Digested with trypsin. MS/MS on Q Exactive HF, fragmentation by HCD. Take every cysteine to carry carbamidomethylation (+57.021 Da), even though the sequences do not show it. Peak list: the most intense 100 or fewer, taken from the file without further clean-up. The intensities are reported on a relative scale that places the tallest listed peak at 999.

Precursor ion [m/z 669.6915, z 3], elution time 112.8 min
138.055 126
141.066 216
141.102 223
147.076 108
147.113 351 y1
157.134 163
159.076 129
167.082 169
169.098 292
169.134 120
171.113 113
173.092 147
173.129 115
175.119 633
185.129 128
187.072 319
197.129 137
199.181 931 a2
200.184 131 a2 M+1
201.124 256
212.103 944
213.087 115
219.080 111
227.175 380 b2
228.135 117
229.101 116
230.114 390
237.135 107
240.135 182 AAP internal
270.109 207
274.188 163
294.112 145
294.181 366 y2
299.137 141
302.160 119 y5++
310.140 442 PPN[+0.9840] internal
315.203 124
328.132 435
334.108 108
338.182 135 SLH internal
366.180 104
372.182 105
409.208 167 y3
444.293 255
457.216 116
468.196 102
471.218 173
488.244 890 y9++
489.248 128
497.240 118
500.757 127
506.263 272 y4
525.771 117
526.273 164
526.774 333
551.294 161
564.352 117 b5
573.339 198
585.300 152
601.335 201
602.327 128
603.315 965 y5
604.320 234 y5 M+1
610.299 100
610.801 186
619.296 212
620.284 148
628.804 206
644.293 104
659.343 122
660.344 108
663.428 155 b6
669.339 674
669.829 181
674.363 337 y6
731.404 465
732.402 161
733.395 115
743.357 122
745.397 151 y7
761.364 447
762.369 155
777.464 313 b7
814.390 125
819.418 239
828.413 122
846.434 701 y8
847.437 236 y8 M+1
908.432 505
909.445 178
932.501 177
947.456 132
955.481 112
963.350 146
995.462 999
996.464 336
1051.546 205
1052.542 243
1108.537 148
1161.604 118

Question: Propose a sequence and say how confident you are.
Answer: ILSLHVNPTGETAAPPN[+0.9840]FK (almost certain)

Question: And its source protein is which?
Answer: Nematode cuticle collagen N-terminal domain-containing protein (col-184, Q19470, Caenorhabditis elegans), residues 60 to 78.